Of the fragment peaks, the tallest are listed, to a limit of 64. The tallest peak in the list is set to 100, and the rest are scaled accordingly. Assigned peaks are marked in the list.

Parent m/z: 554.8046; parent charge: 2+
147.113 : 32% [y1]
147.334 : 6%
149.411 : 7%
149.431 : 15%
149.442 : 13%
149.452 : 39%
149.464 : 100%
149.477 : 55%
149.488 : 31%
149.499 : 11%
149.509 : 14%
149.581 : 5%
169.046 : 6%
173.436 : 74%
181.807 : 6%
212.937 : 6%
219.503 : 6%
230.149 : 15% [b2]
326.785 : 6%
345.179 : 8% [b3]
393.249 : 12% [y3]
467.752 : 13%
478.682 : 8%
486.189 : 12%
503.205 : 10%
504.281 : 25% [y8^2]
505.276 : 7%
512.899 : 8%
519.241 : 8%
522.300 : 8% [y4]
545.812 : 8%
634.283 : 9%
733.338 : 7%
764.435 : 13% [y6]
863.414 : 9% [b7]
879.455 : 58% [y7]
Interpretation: TKDNKEFVK - confident
Modifications: none | Elemental formula: C49H81N13O16 | Calculated monoisotopic mass: 1107.5924 Da | Error: +2.0 ppm | Backbone bonds with an ion: 7 of 8 | Source protein: Transcription termination factor Rho (rho, Q180Y6) | Protein positions: 516-524 | Precursor neutral mass: 1107.595 Da | Residues whose order the peaks leave open: N4-K5

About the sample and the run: Sample organism: Clostridioides difficile 630. Protease used: trypsin. Setup: Orbitrap Fusion, HCD.